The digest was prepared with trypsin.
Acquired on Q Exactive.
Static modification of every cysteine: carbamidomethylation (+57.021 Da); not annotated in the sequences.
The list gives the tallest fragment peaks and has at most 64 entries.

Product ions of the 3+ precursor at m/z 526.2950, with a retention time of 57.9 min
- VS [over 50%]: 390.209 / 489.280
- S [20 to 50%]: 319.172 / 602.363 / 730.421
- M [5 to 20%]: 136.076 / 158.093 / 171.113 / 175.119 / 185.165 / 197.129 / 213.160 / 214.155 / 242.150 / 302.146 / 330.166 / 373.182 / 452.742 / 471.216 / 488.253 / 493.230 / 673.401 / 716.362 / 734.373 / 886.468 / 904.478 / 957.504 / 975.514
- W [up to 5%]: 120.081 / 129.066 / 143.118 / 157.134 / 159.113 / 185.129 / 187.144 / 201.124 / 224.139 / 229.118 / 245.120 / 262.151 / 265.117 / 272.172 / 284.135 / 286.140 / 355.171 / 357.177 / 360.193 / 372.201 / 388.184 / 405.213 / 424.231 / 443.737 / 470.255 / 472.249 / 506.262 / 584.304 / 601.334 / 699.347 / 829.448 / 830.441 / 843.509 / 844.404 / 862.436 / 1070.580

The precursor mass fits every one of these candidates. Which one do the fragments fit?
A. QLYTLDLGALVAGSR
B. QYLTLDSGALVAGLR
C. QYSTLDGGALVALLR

Best fit: A

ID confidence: high, 99%
Interpreted peaks:
390.209: y4+
489.280: y5+
319.172: y3+
602.363: y6+
730.421: y8+
734.373: b6+
175.119: y1+
716.362: b6-H2O+
242.150: b2+
957.504: b9-H2O+
136.076: imm Y
185.165: internal LV-CO
673.401: y7+
975.514: b9+
886.468: b8-H2O+
373.182: y4-NH3+
904.478: b8+
214.155: a2+
158.093: y1-NH3+
213.160: internal LV
302.146: y3-NH3+
330.166: internal TLD
171.113: internal LG
488.253: b4-H2O+
493.230: internal YTLD
157.134: internal AL-CO
601.334: b5-H2O+
405.213: b3+
143.118: internal LG-CO
829.448: b7-H2O+
185.129: internal AL
506.262: b4+
472.249: y5-NH3+
201.124: internal LD-CO
372.201: y4-H2O+
229.118: internal LD
262.151: y2+
129.066: internal GA
224.139: b2-H2O+
1070.580: b10-H2O+
843.509: y9+
286.140: internal DLG
265.117: internal YT
388.184: b3-NH3+
357.177: internal DLGA